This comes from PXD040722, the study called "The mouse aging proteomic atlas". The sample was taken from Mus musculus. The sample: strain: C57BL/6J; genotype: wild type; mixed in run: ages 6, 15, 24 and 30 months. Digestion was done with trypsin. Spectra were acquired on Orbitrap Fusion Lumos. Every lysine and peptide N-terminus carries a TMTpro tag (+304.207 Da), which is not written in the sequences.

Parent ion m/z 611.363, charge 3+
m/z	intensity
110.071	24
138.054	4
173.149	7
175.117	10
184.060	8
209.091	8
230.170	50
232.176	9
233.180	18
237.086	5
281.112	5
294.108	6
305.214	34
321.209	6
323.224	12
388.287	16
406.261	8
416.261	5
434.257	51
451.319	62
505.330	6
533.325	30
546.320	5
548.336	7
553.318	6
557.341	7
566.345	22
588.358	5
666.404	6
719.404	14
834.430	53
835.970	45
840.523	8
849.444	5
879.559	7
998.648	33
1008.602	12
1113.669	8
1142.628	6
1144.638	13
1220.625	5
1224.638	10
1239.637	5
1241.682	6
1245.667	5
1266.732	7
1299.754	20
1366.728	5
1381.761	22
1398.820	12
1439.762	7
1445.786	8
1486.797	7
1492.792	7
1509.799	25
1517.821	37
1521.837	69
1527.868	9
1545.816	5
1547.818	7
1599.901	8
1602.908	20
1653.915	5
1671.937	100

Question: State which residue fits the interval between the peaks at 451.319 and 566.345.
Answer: Between the peaks lies a gap of 115.026, matching aspartate (D), for which the residue mass is 115.027.

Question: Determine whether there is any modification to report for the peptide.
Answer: No reportable modification.

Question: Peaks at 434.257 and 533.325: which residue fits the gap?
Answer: The observed gap, 99.068, agrees with the residue mass of valine (V), 99.068.

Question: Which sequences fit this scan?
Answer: EVWDKDK [very strong]

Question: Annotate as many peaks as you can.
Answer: 305.21 intact tag | 406.26 a1 | 434.26 b1 | 451.32 y1 | 505.33 a2 | 533.33 b2 | 548.34 y2-H2O | 557.34 y4++ | 566.35 y2 | 719.40 b3 | 834.43 b4 | 849.44 internal WDKD | 998.65 y3 | 1113.67 y4 | 1266.73 b5 | 1299.75 y5 | 1381.76 b6 | 1398.82 y6

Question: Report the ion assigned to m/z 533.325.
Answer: Ion: b2. m/z: 533.325. Corresponds to the first 2 residues (EV), charge 1+.

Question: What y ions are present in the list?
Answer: y1, y2, y3, y4, y5 and y6.

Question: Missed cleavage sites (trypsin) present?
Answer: The sequence shows 1: after K5.

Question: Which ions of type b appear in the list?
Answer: b1, b2, b3, b4, b5 and b6.